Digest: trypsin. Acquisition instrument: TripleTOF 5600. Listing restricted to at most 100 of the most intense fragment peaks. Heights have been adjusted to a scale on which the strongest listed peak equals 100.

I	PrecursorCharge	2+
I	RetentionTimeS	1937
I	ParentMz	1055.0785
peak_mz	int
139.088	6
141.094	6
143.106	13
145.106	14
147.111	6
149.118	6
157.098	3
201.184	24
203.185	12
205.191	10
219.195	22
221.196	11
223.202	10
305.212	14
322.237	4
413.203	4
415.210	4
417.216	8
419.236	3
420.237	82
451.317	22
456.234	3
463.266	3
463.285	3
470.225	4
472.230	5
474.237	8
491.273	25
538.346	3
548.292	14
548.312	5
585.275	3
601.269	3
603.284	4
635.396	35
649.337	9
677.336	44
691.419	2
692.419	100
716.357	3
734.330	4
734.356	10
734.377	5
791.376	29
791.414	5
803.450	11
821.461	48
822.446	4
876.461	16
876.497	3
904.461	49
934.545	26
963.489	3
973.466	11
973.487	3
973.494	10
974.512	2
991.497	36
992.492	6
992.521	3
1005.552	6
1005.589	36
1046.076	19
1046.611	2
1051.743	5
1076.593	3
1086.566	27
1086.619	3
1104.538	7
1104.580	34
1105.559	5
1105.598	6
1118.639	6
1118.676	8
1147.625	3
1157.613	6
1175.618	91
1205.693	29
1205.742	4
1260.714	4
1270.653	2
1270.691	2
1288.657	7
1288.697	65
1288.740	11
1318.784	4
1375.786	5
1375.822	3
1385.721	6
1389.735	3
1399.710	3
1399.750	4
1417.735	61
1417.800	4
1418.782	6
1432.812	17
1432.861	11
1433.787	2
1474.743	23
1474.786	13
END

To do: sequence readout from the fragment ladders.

The 2+ precursor at m/z 1055.0785 corresponds to a neutral mass of 2108.142 Da.

y series, C-terminal residue first, counted from water plus a proton (19.018):
y1 451.317: +432.299 = K(+304.21)
y2 538.346: +87.029 = S
y3 635.396: +97.050 = P
y4 692.419: +57.023 = G
y5 821.461: +129.042 = E
y6 934.545: +113.084 = L/I
y7 1005.589: +71.044 = A
y8 1118.676: +113.087 = L/I
y9 1205.693: +87.017 = S
y10 1318.784: +113.091 = L/I
y11 1375.822: +57.038 = G
Last y -> MH+ (whole peptide): 733.33 = residues left unassigned

b ions: N-terminus first, starting mass one proton (1.007):
b1 420.237: +419.230 = D with the terminal +304.21
b2 491.273: +71.036 = A
b3 548.292: +57.019 = G
b4 677.336: +129.044 = E
b5 734.356: +57.020 = G
b6 791.376: +57.020 = G
b7 904.461: +113.085 = L/I
b8 991.497: +87.036 = S
b9 1104.580: +113.083 = L/I
b10 1175.618: +71.038 = A
b11 1288.697: +113.079 = L/I
b12 1417.735: +129.038 = E
b13 1474.743: +57.008 = G
(MH+ - H2O) less the final b ion: 616.40 = residues left unassigned

Match: (itraq8)-DAGEGGLSLAIEGPSK(itraq8), calculated mass 2108.157 Da. The steps do not tell L from I, so the letters chosen there are not shown by the ladders.

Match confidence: 99%
Peak identities:
- y4, 692.419
- b10, 1175.618
- b1, 420.237
- b11, 1288.697
- b12, 1417.735
- b7, 904.461
- y5, 821.461
- b4, 677.336
- y7, 1005.589
- b8, 991.497
- y3, 635.396
- b9, 1104.580
- b6, 791.376
- y9, 1205.693
- b9-H2O, 1086.566
- y6, 934.545
- b2, 491.273
- b13, 1474.743
- y1, 451.317
- prec-H2O++, 1046.076
- y12, 1432.812
- b3, 548.292
- intact tag, 305.212
- y5-H2O, 803.450
- b5, 734.356
- a4, 649.337
- y8, 1118.676
- b8 13C, 992.492
- b10-H2O, 1157.613
- y10, 1318.784
- b12-H2O, 1399.750
- a2, 463.285
- y11, 1375.822
- y2, 538.346
- b5-H2O, 716.357
- b8-H2O, 973.487
- a10, 1147.625
- a12, 1389.735
- b11-H2O, 1270.691